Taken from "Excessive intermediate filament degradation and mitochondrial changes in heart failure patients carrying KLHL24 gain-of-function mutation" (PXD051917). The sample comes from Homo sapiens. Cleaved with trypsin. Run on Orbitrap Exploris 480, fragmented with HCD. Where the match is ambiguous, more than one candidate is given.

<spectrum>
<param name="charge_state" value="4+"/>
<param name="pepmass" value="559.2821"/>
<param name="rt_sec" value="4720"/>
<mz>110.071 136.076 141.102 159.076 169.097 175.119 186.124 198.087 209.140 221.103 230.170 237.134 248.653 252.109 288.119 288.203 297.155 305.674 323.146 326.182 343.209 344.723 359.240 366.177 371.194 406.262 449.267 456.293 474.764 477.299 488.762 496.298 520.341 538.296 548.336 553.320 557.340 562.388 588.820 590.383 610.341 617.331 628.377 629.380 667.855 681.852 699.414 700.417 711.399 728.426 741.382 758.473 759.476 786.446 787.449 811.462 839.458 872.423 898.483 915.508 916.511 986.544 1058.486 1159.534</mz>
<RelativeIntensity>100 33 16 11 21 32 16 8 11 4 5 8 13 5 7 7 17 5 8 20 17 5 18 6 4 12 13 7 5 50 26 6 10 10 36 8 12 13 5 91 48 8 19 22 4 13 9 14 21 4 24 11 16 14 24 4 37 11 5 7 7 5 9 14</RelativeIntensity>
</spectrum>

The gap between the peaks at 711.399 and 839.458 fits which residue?
Observed 128.059, residue mass 128.059, matched to glutamine (Q).

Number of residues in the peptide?
18 residues.

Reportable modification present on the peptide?
Yes, it carries a TMTpro tag on the N-terminus.

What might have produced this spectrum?
(tmtpro)-SGVYQHVTGEMMGGHAIR - 99%

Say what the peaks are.
175.119 y1; 288.203 y2; 359.240 y3; 496.298 y4; 248.653 y4++; 553.320 y5; 610.341 y6; 305.674 y6++; 741.382 y7; 371.194 y7++; 872.423 y8; 1058.486 y10; 1159.534 y11; 449.267 b2; 548.336 b3; 711.399 b4; 839.458 b5; 488.762 b6++; 538.296 b7++; 588.820 b8++; 617.331 b9++; 681.852 b10++; 520.341 a3; 811.462 a5; 159.076 internal-TG; 209.140 internal-HV-CO; 237.134 internal-HV; 252.109 internal-GGH; 288.119 internal-TGE; 323.146 internal-GGHA; 110.071 immonium H; 136.076 immonium Y

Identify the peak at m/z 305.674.
That peak, m/z 305.674, is y6++: the last 6 residues (GGHAIR), charge 2+.